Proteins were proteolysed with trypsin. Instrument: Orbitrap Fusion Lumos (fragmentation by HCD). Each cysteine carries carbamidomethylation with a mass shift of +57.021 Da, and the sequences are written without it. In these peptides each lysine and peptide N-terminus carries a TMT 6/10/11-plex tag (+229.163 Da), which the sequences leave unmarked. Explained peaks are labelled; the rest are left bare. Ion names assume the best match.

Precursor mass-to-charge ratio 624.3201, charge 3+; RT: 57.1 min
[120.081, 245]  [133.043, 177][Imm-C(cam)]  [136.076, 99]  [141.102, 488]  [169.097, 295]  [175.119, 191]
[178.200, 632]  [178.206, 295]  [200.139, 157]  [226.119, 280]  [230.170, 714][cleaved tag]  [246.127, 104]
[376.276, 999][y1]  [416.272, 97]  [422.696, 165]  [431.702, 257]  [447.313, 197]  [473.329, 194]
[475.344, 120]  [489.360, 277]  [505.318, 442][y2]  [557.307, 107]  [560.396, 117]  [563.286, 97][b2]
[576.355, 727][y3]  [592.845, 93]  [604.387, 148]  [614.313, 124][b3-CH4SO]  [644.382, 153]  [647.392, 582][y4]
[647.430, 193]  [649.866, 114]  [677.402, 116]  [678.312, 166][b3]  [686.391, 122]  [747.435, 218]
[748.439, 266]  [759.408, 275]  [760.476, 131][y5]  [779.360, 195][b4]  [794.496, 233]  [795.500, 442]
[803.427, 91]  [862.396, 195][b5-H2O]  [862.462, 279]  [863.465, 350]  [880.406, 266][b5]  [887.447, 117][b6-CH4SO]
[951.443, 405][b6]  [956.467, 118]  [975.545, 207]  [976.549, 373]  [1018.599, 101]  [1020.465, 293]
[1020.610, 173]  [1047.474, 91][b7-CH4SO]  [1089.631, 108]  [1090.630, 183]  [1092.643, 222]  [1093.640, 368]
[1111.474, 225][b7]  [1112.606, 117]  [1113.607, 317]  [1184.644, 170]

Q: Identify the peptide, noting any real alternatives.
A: WM[Oxidation]DTTACLAAEK
Confidence: 0.99
Competing matches: none found